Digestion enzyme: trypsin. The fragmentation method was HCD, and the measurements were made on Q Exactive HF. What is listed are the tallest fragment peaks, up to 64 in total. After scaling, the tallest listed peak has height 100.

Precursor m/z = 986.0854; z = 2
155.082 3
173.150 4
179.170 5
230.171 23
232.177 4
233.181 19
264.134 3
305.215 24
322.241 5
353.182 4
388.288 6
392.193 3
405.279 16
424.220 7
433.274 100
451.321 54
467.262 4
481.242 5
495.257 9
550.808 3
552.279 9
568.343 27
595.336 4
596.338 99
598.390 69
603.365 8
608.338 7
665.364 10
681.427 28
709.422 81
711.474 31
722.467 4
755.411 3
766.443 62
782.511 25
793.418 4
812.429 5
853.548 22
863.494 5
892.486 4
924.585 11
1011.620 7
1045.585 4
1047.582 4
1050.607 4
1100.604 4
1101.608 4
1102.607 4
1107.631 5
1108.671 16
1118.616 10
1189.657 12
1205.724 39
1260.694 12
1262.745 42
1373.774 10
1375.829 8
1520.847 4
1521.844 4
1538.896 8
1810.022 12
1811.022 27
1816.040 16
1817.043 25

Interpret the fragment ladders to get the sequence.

The precursor ion at m/z 986.0854 carries charge 2+, so its neutral mass is 1970.156 Da.

Start at 19.018 (water plus a proton) and follow the y series from the C-terminus:
y1 451.321: +432.303 = K(+304.21)
y2 598.390: +147.069 = F
y3 711.474: +113.084 = L/I
y4 782.511: +71.037 = A
y5 853.548: +71.037 = A
y6 924.585: +71.037 = A
y7 1011.620: +87.035 = S
y8 1108.671: +97.051 = P
y9 1205.724: +97.053 = P
y10 1262.745: +57.021 = G
y11 1375.829: +113.084 = L/I
y12 1538.896: +163.067 = Y
How far from the last y ion to MH+? 432.27 = Q with the terminal +304.21

Starting from a proton (1.007), the b series reads from the N-terminus:
b1 433.274: +432.267 = Q with the terminal +304.21
b2 596.338: +163.064 = Y
b3 709.422: +113.084 = L/I
b4 766.443: +57.021 = G
b5 863.494: +97.051 = P
b7 1047.582: +184.088 = a gap (could be P + S, in either order)
b8 1118.616: +71.034 = A
b9 1189.657: +71.041 = A
b10 1260.694: +71.037 = A
b11 1373.774: +113.080 = L/I
b12 1520.847: +147.073 = F
Final b -> MH+ less water: 432.31 = K(+304.21)

The matched peptide is (+304.21)-QYIGPPSAAAIFK(+304.21), calculated mass 1970.149 Da. Note that the steps do not separate L from I.

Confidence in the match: almost certain, 99%
Fragment annotation:
y1 451.321
y2 598.390
y3 711.474
y4 782.511
y5 853.548
y6 924.585
y7 1011.620
y8 1108.671
y9 1205.724
y9 2+ 603.365
y10 1262.745
y11 1375.829
y12 1538.896
b1 433.274
b2 596.338
b3 709.422
b4 766.443
b5 863.494
b7 1047.582
b8 1118.616
b9 1189.657
b10 1260.694
b11 1373.774
b12 1520.847
b8-H2O 1100.604
a1 405.279
a2 568.343
a3 681.427
GP internal 155.082
PPSA internal 353.182
PPSAA internal 424.220
PPSAAA internal 495.257
tag ion 305.215
b8-H2O iso1 1101.608
b8-H2O iso2 1102.607
b12 iso1 1521.844